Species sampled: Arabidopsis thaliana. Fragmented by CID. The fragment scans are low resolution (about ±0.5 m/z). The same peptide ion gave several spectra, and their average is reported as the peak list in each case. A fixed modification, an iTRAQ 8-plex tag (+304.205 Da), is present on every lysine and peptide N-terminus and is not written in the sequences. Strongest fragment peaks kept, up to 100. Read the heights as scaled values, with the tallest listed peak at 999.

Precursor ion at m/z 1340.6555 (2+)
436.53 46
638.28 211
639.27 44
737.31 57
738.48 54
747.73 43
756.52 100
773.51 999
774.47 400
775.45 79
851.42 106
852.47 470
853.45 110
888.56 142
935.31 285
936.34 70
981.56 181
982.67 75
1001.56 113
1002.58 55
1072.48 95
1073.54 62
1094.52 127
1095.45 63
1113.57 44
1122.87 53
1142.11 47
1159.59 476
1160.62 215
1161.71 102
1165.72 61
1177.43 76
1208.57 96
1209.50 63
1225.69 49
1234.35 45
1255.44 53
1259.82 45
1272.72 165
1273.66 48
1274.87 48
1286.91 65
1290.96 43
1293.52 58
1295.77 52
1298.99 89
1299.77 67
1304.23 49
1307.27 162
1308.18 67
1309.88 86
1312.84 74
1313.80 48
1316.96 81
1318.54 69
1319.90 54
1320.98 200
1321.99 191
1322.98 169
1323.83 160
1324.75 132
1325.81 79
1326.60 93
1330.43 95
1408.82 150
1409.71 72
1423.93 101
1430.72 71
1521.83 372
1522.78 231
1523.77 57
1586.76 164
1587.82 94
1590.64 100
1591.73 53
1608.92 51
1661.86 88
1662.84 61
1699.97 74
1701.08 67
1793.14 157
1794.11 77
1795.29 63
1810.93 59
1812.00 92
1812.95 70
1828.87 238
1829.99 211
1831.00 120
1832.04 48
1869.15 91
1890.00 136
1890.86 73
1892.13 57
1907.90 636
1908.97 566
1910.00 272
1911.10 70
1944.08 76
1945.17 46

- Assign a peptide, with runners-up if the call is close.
  MSDVDELNEAISALDGQNLEGR (firm)

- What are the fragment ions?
  773.51 y7, 888.56 y8, 1001.56 y9, 1072.48 y10, 1159.59 y11, 1272.72 y12, 1586.76 y15, 1699.97 y16, 1828.87 y17, 1944.08 y18, 638.28 b3, 852.47 b5, 981.56 b6, 1094.52 b7, 1208.57 b8, 1408.82 b10, 1521.83 b11, 1608.92 b12, 1793.14 b14, 1907.90 b15, 756.52 y7-NH3, 1810.93 y17-H2O, 1812.00 y17-NH3, 1661.86 b13-H2O, 1890.00 b15-H2O, 1309.88 a9, 639.27 b3+i, 774.47 y7+i, 853.45 b5+i, 982.67 b6+i, 1002.58 y9+i, 1073.54 y10+i, 1095.45 b7+i, 1160.62 y11+i, 1209.50 b8+i, 1273.66 y12+i, 1409.71 b10+i, 1522.78 b11+i, 1587.82 y15+i, 1701.08 y16+i, 1794.11 b14+i, 1812.95 y17-NH3+i, 1829.99 y17+i, 1908.97 b15+i, 1945.17 y18+i

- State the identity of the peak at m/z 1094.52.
  m/z 1094.52, ion b7, the first 7 residues (MSDVDEL), charge 1+.

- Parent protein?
  31 kDa ribonucleoprotein, chloroplastic (CP31A, Q04836), residues 292 to 313.

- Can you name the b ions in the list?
  b3, b5, b6, b7, b8, b10, b11, b12, b14 and b15.

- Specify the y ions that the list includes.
  y7, y8, y9, y10, y11, y12, y15, y16, y17 and y18.